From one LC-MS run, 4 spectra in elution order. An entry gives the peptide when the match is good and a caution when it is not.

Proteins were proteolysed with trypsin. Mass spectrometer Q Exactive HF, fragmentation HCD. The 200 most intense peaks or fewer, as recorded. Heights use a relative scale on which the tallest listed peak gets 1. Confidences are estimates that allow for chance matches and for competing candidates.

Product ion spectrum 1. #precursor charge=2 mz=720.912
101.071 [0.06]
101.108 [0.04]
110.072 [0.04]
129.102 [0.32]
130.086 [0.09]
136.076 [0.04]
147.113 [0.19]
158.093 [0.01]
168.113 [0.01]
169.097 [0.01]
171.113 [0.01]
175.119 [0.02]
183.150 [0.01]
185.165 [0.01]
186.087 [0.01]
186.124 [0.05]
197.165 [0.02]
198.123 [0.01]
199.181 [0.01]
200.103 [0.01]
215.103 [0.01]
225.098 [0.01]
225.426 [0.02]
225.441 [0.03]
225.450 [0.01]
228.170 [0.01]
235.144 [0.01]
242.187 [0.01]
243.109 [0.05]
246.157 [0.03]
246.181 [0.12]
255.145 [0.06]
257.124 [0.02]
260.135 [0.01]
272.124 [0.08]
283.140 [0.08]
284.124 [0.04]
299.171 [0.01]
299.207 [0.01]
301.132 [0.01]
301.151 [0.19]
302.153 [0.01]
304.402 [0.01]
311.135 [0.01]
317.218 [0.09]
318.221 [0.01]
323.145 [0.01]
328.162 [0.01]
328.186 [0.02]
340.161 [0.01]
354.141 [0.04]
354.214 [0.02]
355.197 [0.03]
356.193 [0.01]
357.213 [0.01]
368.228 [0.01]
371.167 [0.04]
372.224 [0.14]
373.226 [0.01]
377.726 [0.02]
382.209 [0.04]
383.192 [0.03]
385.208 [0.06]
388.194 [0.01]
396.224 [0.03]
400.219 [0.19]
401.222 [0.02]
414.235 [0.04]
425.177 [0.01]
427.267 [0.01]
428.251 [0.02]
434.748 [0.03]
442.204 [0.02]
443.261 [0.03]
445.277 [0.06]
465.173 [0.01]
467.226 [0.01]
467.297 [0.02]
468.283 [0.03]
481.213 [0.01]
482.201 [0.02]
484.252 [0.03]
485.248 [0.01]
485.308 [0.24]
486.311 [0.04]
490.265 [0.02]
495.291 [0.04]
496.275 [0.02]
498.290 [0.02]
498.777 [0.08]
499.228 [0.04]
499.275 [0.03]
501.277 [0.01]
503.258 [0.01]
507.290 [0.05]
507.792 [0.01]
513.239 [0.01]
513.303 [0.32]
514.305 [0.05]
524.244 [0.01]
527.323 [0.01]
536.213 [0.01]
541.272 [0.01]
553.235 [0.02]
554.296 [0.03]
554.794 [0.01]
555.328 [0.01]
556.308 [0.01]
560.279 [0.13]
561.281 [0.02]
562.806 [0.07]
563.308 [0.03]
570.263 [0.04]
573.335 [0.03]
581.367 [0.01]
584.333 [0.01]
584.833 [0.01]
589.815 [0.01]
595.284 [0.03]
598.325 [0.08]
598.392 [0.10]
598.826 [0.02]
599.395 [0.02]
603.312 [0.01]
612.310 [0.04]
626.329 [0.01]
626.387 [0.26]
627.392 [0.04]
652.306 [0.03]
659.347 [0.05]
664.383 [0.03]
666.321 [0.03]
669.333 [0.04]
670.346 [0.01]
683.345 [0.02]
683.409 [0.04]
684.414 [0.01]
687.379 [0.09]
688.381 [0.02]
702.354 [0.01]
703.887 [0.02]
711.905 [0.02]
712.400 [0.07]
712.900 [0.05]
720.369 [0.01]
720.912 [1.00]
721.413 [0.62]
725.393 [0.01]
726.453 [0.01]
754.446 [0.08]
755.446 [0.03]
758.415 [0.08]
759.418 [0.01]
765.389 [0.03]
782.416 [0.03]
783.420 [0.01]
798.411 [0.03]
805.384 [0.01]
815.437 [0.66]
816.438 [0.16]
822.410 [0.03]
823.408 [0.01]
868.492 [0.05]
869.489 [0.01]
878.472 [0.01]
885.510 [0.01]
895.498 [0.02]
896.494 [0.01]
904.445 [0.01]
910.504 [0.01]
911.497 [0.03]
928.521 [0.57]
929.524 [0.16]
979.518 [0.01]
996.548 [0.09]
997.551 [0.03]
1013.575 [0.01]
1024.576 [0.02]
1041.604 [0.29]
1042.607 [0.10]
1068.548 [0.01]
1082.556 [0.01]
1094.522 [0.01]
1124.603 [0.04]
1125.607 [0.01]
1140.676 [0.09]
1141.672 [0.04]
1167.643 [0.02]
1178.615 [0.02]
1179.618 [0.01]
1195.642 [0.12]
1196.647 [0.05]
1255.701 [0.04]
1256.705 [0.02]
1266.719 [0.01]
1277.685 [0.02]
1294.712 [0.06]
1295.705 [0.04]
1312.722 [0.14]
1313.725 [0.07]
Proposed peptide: KGDVIVGANQQAIK
Certainty: 55%
Not ruled out: KGDVIVGAQNQAIK, probability 20%; KGDVIVAGNQQAIK, probability 10%
These differ by one swap of neighbours.
Annotated peaks, taking the likeliest candidate: 147.113: y1, 928.521: y9, 1041.604: y10, 1140.676: y11, 1255.701: y12, 1312.722: y13, 186.124: b2, 301.151: b3, 400.219: b4, 513.303: b5, 1294.712: b13, 129.102: y1-H2O, 130.086: y1-NH3, 242.187: y2-H2O, 911.497: y9-NH3, 1024.576: y10-NH3, 168.113: b2-H2O, 169.097: b2-NH3, 283.140: b3-H2O, 284.124: b3-NH3, 382.209: b4-H2O, 383.192: b4-NH3, 495.291: b5-H2O, 496.275: b5-NH3, 1277.685: b13-NH3, 101.108: a1, 372.224: a4, 485.308: a5, 1266.719: a13, 711.905: p-H2O^2, 712.400: p-NH3^2, 720.912: p^2, 243.109: int. GAN, 272.124: int. GDV, 328.162: int. QQA, 328.186: int. DVI, 371.167: int. NQQ, 385.208: int. GDVI, 442.204: int. ANQQ, 101.071: imm Q, 302.153: b3 isotope, 373.226: a4 isotope, 401.222: b4 isotope, 486.311: a5 isotope, 514.305: b5 isotope, 712.900: p-NH3^2 isotope, 721.413: p^2 isotope, 929.524: y9 isotope, 1042.607: y10 isotope, 1141.672: y11 isotope, 1256.705: y12 isotope, 1295.705: b13 isotope, 1313.725: y13 isotope

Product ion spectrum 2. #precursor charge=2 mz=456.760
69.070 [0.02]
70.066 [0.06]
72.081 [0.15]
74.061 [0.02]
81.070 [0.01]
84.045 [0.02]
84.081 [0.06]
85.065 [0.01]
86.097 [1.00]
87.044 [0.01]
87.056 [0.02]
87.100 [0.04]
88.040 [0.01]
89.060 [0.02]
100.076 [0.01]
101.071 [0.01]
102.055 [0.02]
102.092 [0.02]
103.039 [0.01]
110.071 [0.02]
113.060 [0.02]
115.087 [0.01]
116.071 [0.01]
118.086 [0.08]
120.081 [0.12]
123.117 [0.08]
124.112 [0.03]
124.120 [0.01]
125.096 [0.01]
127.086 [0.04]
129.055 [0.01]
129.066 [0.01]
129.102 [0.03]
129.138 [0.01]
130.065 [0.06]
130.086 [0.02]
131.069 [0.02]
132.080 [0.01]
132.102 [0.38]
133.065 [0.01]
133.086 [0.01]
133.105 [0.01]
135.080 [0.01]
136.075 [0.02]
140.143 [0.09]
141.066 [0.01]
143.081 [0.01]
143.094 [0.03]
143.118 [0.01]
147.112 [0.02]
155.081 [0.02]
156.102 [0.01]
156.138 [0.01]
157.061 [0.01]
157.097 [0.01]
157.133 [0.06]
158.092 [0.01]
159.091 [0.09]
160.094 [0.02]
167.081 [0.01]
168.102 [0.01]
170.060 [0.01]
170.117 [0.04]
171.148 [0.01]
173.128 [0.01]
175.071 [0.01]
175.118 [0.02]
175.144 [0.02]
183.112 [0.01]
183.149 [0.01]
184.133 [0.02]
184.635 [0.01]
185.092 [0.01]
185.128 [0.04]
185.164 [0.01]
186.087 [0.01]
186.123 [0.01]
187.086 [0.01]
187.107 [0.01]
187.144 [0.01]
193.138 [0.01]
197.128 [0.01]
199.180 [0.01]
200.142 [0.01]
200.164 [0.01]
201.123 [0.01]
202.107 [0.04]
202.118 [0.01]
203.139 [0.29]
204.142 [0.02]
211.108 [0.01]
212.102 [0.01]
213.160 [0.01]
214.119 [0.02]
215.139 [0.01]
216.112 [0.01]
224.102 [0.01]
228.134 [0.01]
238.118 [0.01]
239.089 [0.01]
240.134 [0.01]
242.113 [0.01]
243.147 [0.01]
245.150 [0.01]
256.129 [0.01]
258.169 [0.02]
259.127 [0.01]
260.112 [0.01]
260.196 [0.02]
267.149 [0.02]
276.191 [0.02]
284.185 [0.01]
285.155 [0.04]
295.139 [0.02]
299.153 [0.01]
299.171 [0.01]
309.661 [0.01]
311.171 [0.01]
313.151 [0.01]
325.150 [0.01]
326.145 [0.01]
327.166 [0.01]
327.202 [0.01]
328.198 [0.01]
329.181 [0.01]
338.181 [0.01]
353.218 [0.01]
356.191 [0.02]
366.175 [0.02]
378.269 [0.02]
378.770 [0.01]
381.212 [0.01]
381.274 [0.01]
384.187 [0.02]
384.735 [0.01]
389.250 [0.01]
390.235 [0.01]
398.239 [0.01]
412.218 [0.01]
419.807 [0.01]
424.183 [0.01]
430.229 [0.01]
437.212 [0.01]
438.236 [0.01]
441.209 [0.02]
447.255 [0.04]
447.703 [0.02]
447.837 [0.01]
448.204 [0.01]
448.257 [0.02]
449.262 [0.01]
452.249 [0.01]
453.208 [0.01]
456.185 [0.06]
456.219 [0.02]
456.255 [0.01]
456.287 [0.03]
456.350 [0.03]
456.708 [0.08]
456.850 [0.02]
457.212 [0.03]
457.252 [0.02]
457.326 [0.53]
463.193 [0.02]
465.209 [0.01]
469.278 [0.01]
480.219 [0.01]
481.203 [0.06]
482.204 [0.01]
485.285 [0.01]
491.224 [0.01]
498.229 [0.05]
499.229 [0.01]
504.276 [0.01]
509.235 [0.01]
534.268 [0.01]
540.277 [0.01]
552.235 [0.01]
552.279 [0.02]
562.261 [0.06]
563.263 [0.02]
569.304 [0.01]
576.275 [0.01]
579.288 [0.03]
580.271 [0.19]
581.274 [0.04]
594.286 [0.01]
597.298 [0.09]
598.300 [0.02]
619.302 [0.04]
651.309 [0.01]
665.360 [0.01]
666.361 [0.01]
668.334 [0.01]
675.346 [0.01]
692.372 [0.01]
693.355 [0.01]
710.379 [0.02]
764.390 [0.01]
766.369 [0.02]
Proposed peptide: GPSAANVIAL
Certainty: 99%
Not ruled out: -
Mods: none | Monoisotopic mass: 911.5076 Da
Annotated peaks: 132.102: y1, 203.139: y2, 155.081: b2, 242.113: b3, 313.151: b4, 384.187: b5, 498.229: b6, 597.298: b7, 710.379: b8, 185.128: y2-H2O, 224.102: b3-H2O, 295.139: b4-H2O, 366.175: b5-H2O, 480.219: b6-H2O, 481.203: b6-NH3, 579.288: b7-H2O, 580.271: b7-NH3, 692.372: b8-H2O, 693.355: b8-NH3, 764.390: b9-NH3, 127.086: a2, 214.119: a3, 285.155: a4, 356.191: a5, 569.304: a7, 115.087: int. AA-CO, 143.081: int. AA, 157.097: int. PS-CO, 158.092: int. AN-CO, 167.081: int. PS-H2O, 185.092: int. PS, 185.164: int. VI-CO, 186.087: int. AN, 213.160: int. VI, 238.118: int. PSA-H2O, 256.129: int. PSA, 327.166: int. PSAA, 327.202: int. NVI, 398.239: int. ANVI, 441.209: int. PSAAN, 540.277: int. PSAANV, 70.066: imm P, 72.081: imm V, 86.097: imm L/I, 87.056: imm N, 87.100: imm L/I isotope, 133.105: y1 isotope, 204.142: y2 isotope, 482.204: b6-NH3 isotope, 499.229: b6 isotope, 581.274: b7-NH3 isotope, 598.300: b7 isotope

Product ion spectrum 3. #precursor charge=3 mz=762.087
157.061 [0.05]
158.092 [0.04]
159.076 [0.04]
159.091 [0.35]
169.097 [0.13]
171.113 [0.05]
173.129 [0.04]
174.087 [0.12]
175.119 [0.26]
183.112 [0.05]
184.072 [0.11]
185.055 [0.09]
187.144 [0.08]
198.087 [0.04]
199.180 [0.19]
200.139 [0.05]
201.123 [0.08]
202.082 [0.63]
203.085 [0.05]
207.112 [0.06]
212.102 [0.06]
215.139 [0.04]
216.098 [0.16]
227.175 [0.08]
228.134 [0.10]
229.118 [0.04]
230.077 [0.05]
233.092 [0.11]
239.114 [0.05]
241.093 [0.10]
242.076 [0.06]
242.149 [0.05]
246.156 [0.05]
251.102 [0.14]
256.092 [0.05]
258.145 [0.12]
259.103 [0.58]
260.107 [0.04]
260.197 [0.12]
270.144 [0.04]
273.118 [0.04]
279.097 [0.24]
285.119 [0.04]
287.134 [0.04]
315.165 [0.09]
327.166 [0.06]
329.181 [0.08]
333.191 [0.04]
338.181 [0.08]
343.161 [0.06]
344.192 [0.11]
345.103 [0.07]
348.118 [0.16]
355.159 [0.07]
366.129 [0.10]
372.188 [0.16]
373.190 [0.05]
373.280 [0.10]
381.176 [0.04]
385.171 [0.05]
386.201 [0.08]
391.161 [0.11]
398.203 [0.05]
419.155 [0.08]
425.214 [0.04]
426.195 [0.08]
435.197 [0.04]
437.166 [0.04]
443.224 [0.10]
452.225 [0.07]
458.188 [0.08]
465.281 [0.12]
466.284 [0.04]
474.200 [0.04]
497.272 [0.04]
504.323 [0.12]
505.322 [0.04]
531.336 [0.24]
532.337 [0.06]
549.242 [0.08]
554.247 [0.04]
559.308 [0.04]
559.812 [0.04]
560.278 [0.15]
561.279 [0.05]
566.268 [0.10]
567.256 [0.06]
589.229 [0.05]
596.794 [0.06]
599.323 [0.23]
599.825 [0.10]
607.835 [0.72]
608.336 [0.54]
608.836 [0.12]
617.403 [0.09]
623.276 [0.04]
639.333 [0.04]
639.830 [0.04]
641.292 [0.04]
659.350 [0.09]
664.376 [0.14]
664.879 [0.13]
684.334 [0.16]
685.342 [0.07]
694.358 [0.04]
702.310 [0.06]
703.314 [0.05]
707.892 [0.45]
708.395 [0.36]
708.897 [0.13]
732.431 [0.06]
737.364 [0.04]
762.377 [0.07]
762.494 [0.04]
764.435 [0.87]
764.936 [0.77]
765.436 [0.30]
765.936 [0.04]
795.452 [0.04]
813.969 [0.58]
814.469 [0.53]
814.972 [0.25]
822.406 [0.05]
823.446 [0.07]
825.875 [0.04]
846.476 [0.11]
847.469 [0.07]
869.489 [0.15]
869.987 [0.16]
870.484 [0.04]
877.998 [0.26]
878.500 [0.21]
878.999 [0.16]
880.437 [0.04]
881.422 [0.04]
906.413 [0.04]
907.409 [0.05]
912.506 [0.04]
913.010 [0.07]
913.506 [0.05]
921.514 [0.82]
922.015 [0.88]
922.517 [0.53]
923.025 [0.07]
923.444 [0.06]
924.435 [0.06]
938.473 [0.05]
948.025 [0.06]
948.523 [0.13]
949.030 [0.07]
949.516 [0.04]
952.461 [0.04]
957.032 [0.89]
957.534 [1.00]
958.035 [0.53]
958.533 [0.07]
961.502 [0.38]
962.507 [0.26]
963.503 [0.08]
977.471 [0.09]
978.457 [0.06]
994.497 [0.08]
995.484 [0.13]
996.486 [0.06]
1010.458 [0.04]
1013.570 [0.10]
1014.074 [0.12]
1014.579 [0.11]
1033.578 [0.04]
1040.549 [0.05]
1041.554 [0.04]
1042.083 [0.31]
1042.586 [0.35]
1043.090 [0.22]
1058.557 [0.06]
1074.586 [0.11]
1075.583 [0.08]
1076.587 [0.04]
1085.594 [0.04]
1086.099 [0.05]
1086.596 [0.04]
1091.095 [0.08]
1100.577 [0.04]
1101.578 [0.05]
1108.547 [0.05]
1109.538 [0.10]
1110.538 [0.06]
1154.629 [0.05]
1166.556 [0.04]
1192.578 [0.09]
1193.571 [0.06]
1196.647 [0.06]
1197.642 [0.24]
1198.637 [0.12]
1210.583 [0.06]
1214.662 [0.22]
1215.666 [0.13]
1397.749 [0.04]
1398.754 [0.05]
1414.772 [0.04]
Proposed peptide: NSGLASQVISIPPFQVDLSRR
Certainty: 99%
Not ruled out: -
Mods: none | Monoisotopic mass: 2283.2335 Da
Annotated peaks: 175.119: y1, 531.336: y4, 559.308: y9^2, 1214.662: y10, 607.835: y10^2, 664.376: y11^2, 1414.772: y12, 707.892: y12^2, 764.435: y13^2, 813.969: y14^2, 877.998: y15^2, 921.514: y16^2, 957.032: y17^2, 1013.570: y18^2, 1042.083: y19^2, 1085.594: y20^2, 202.082: b2, 259.103: b3, 372.188: b4, 443.224: b5, 158.092: y1-NH3, 1100.577: y9-NH3, 1196.647: y10-H2O, 1197.642: y10-NH3, 599.323: y10-NH3^2, 1397.749: y12-NH3, 869.489: y15-NH3^2, 912.506: y16-H2O^2, 948.025: y17-H2O^2, 948.523: y17-NH3^2, 1033.578: y19-NH3^2, 184.072: b2-H2O, 185.055: b2-NH3, 241.093: b3-H2O, 242.076: b3-NH3, 355.159: b4-NH3, 425.214: b5-H2O, 426.195: b5-NH3, 641.292: b7-NH3, 174.087: a2, 344.192: a4, 159.076: int. AS, 171.113: int. GL, 173.129: int. IS-CO, 183.112: int. IS-H2O, 198.087: int. SQ-H2O, 200.139: int. QV-CO, 201.123: int. IS, 216.098: int. SQ, 228.134: int. QV, 229.118: int. DL, 242.149: int. GLA, 258.145: int. SGL, 287.134: int. ASQ, 315.165: int. SQV, 329.181: int. SGLA, 343.161: int. QVD, 386.201: int. ASQV, 684.334: int. PPFQVD, 203.085: b2 isotope, 260.107: b3 isotope, 373.190: b4 isotope, 532.337: y4 isotope, 559.812: y9^2 isotope, 599.825: y10-NH3^2 isotope, 608.336: y10^2 isotope, 608.836: y10^2 2nd isotope, 664.879: y11^2 isotope, 685.342: int. PPFQVD isotope, 708.395: y12^2 isotope, 708.897: y12^2 2nd isotope, 764.936: y13^2 isotope, 765.436: y13^2 2nd isotope, 765.936: y13^2 3rd isotope, 814.469: y14^2 isotope, 814.972: y14^2 2nd isotope, 869.987: y15-NH3^2 isotope, 870.484: y15-NH3^2 2nd isotope, 878.500: y15^2 isotope, 878.999: y15^2 2nd isotope, 913.010: y16-H2O^2 isotope, 913.506: y16-H2O^2 2nd isotope, 922.015: y16^2 isotope, 922.517: y16^2 2nd isotope, 923.025: y16^2 3rd isotope, 949.030: y17-NH3^2 isotope, 957.534: y17^2 isotope, 958.035: y17^2 2nd isotope, 958.533: y17^2 3rd isotope, 1014.074: y18^2 isotope, 1014.579: y18^2 2nd isotope, 1042.586: y19^2 isotope, 1043.090: y19^2 2nd isotope, 1086.099: y20^2 isotope, 1086.596: y20^2 2nd isotope, 1101.578: y9-NH3 isotope, 1198.637: y10-NH3 isotope, 1215.666: y10 isotope, 1398.754: y12-NH3 isotope
Likely co-fragmented peptide: IITHPNFNGNTLDNDIMLIK/3 at m/z 761.73, with 227.175: b2, 260.197: y2, 373.280: y3, 465.281: b4, 504.323: y4, 617.403: y5, 732.431: y6, 823.446: b7, 846.476: y7, 961.502: y8, 1074.586: y9, 1108.547: b10

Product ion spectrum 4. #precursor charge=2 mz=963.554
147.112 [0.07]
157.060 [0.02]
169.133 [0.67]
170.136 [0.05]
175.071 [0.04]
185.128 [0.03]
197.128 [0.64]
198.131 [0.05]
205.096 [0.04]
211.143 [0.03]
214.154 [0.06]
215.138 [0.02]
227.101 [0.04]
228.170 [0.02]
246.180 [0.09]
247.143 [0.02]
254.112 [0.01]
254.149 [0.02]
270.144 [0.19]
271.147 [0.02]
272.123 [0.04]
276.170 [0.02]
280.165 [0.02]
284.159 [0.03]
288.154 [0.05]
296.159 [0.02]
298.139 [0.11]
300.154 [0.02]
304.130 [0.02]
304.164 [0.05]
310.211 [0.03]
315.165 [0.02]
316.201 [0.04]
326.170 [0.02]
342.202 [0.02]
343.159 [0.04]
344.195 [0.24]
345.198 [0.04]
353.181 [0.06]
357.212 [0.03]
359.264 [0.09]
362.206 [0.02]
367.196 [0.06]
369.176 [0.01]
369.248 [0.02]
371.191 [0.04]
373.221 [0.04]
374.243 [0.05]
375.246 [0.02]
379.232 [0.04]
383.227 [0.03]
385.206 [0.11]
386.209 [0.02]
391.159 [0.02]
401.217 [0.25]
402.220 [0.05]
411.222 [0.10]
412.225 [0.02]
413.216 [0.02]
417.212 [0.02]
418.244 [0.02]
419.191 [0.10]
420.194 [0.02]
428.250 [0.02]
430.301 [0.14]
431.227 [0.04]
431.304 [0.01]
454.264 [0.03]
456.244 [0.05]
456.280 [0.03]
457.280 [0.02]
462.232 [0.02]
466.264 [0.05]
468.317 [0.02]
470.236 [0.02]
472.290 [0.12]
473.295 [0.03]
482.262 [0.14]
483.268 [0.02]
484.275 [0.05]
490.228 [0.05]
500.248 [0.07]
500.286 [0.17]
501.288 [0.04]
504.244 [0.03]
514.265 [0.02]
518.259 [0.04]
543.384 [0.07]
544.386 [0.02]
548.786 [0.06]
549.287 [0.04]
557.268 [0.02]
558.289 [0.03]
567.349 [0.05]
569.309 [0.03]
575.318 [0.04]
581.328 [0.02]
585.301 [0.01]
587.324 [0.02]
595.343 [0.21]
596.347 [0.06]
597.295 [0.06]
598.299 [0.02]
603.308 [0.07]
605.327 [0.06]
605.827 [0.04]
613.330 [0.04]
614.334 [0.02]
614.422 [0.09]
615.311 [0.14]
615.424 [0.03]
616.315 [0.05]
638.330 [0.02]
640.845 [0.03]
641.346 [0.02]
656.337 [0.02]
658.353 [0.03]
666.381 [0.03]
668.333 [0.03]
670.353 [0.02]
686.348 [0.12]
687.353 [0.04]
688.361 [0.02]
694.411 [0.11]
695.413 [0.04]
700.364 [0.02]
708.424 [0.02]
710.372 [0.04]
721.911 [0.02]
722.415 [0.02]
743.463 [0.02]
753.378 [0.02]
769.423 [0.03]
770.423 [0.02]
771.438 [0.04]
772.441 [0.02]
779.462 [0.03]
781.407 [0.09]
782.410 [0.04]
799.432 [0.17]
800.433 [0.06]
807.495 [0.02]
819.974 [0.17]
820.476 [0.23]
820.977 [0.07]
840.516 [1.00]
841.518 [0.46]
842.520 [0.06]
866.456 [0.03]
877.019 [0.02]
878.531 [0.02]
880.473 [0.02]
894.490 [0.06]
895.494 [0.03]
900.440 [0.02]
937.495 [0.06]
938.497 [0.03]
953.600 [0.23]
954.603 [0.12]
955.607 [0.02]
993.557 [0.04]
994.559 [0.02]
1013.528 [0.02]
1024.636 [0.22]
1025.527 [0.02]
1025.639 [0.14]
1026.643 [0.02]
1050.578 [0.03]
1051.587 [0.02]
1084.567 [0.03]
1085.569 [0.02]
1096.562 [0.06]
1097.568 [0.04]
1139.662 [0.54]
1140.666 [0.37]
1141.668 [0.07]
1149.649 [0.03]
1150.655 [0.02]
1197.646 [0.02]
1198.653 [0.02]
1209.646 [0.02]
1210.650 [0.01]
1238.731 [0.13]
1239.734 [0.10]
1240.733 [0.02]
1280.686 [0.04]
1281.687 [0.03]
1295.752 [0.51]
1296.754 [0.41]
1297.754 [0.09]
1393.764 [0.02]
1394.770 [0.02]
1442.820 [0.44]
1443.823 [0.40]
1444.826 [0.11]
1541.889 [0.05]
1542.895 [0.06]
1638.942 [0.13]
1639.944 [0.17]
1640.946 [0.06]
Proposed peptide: TSVPVFGVDALPEALALVK
Certainty: 99%
Not ruled out: -
Mods: none | Monoisotopic mass: 1925.0874 Da
Annotated peaks: 147.112: y1, 246.180: y2, 359.264: y3, 430.301: y4, 543.384: y5, 614.422: y6, 743.463: y7, 840.516: y8, 953.600: y9, 1024.636: y10, 1139.662: y11, 1238.731: y12, 1295.752: y13, 1442.820: y14, 721.911: y14^2, 1541.889: y15, 1638.942: y16, 819.974: y16^2, 288.154: b3, 385.206: b4, 484.275: b5, 228.170: y2-H2O, 270.144: b3-H2O, 367.196: b4-H2O, 466.264: b5-H2O, 613.330: b6-H2O, 670.353: b7-H2O, 769.423: b8-H2O, 357.212: a4, 456.280: a5, 169.133: int. VP-CO, 185.128: int. AL, 197.128: int. VP, 205.096: int. FG, 211.143: int. LP, 227.101: int. PE, 247.143: int. VF, 272.123: int. GVD, 284.159: int. SVP, 298.139: int. PEA, 300.154: int. DAL, 304.164: int. VFG, 343.159: int. GVDA, 344.195: int. PVF, 369.248: int. ALAL, 383.227: int. SVPV, 401.217: int. PVFG, 411.222: int. ALPE, 419.191: int. FGVD, 482.262: int. PEALA, 500.286: int. PVFGV, 595.343: int. PEALAL, 615.311: int. PVFGVD, 170.136: int. VP-CO isotope, 198.131: int. VP isotope, 271.147: b3-H2O isotope, 345.198: int. PVF isotope, 386.209: b4 isotope, 402.220: int. PVFG isotope, 412.225: int. ALPE isotope, 420.194: int. FGVD isotope, 431.304: y4 isotope, 457.280: a5 isotope, 483.268: int. PEALA isotope, 501.288: int. PVFGV isotope, 544.386: y5 isotope, 596.347: int. PEALAL isotope, 614.334: b6-H2O isotope, 615.424: y6 isotope, 616.315: int. PVFGVD isotope, 722.415: y14^2 isotope, 770.423: b8-H2O isotope, 820.476: y16^2 isotope, 820.977: y16^2 2nd isotope, 841.518: y8 isotope, 842.520: y8 2nd isotope, 954.603: y9 isotope, 955.607: y9 2nd isotope, 1025.639: y10 isotope, 1026.643: y10 2nd isotope, 1140.666: y11 isotope, 1141.668: y11 2nd isotope, 1239.734: y12 isotope, 1240.733: y12 2nd isotope, 1296.754: y13 isotope, 1297.754: y13 2nd isotope, 1443.823: y14 isotope, 1444.826: y14 2nd isotope, 1542.895: y15 isotope, 1639.944: y16 isotope, 1640.946: y16 2nd isotope